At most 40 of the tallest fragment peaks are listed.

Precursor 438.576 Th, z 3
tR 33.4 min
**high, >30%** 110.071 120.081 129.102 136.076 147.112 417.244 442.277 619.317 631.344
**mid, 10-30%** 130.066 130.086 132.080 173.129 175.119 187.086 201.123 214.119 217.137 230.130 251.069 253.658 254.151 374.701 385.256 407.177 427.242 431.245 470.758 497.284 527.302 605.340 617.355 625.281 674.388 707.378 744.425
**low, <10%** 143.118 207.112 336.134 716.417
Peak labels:
| m/z | ion |
|---|---|
| 147.112 | y1 |
| 617.355 | y5 |
| 716.417 | y6 |
| 427.242 | y7^2+ |
| 470.758 | y8^2+ |
| 527.302 | y9^2+ |
| 129.102 | y1-18 |
| 130.086 | y1-17 |
| 130.066 | y2-17^2+ |
| 417.244 | prec-64^3+ |
| 110.071 | imm H |
Interpretation: M(ox)LLSHVDLIEK
Match probability: 99%
Formula: C58H100N14O18S
Calculated mass: 1312.7061 Da
Matched intensity: 32%
Bonds covered: 6 of 10
Measured neutral mass: 1312.706 Da
Order taken from the database: M1-L2, D7-E10

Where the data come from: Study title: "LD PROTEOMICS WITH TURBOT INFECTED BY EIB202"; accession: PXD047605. Sampled organism(s): Scophthalmus maximus. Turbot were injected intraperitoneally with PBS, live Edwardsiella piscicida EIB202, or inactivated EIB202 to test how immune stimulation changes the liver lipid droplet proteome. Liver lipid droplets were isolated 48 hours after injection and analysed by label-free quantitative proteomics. Liver homogenised in sucrose buffer, lipid droplets purified by ultracentrifugation and washing, proteins extracted; 4D label-free LC-MS/MS on Q Exactive HF. Conditions of this sample: material: liver lipid droplets; time: 48 hours post-injection; treatment: PBS injection (control). The peptides result from digestion with trypsin. Tandem mass spectra were obtained on Q Exactive HF by means of HCD fragmentation.